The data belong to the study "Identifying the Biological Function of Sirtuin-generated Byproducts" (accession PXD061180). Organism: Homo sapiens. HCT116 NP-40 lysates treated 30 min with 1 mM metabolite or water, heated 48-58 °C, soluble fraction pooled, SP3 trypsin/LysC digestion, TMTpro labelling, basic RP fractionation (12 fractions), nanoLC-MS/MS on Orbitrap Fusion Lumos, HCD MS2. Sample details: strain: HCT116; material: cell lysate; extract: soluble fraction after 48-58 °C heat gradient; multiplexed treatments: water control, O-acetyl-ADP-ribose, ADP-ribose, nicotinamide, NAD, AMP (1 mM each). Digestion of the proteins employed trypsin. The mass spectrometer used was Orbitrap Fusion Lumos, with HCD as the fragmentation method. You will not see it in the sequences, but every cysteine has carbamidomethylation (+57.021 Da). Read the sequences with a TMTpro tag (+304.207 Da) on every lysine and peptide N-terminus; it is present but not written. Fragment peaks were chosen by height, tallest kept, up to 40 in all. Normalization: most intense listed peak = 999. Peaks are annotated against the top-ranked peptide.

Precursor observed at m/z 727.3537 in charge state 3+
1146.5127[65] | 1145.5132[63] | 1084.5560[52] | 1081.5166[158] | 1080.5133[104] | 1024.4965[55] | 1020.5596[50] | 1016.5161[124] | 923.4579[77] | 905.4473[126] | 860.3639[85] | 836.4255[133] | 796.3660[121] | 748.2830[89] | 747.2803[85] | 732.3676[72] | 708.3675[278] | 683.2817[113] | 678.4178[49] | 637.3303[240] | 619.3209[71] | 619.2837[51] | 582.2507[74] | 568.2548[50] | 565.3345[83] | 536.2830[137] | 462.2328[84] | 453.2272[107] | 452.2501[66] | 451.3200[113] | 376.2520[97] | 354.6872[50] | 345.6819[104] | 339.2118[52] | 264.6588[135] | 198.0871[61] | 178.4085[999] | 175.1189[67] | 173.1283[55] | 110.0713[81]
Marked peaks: 175.12 y(1); 747.28 y(5); 860.36 y(6); 376.25 b(1); 536.28 b(2); 637.33 b(3); 708.37 b(4); 836.43 b(5); 923.46 b(6); 568.25 y(4)-64; 683.28 y(5)-64; 796.37 y(6)-64; 1080.51 y(9)-64; 619.32 b(3)-18; 905.45 b(6)-18
Hits:
1. ACTAQSLGNLLDM[+15.9949]M[+15.9949]YR, 0.99
Elemental formula: C84[13C]7H151N23[15N]2O30S3
Error: -0.2 ppm
Explained intensity: 38%
Taxon: Homo sapiens
Measured neutral mass: 2179.039 Da
Residues whose order the peaks leave open: L7-L10, D12-Y15